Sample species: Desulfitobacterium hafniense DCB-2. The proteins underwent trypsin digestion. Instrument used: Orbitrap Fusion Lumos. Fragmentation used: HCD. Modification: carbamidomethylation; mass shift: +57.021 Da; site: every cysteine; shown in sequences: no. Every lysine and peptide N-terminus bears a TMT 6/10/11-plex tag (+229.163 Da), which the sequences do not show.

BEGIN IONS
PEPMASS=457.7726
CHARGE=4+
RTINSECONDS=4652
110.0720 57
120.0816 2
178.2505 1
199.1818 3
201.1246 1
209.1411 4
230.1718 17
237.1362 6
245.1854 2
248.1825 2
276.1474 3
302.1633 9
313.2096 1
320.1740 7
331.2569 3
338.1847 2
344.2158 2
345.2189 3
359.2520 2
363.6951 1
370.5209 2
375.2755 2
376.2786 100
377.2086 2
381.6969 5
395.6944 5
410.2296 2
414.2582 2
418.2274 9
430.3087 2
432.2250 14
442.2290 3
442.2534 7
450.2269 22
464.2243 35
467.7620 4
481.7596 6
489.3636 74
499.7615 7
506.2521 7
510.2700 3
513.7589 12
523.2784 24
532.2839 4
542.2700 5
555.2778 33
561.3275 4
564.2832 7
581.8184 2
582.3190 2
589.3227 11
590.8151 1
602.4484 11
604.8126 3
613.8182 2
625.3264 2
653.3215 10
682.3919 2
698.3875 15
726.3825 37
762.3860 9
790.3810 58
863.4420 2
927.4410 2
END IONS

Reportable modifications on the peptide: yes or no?
Yes; oxidation on M1.

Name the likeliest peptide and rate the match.
  M(+15.99)EFHHVTVLLK - 99%

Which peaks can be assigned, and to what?
110.0720: imm(H), 120.0816: imm(F), 201.1246: int(VT), 209.1411: int(HV-CO), 230.1718: cleaved tag, 237.1362: int(HV), 245.1854: y_2^2, 320.1740: int(HVT-H2O), 338.1847: int(HVT), 359.2520: y_1-NH3, 376.2786: y_1, 377.2086: b_1, 395.6944: b_4^2, 442.2534: b_2-CH4SO, 464.2243: b_5^2, 489.3636: y_2, 506.2521: b_2, 513.7589: b_6^2, 555.2778: b_7-H2O^2, 564.2832: b_7^2, 589.3227: b_3-CH4SO, 602.4484: y_3, 604.8126: b_8-H2O^2, 613.8182: b_8^2, 625.3264: a_3, 653.3215: b_3, 726.3825: b_4-CH4SO, 762.3860: a_4, 790.3810: b_4, 863.4420: b_5-CH4SO, 927.4410: b_5

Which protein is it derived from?
Ribosomal RNA small subunit methyltransferase H (rsmH, B8FT64), residues 1 to 11.

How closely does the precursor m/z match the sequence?
By calculation the m/z is 457.7693, which means an error of +7.1 ppm.

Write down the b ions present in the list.
b1, b2, b3, b4, b5, b6, b7 and b8.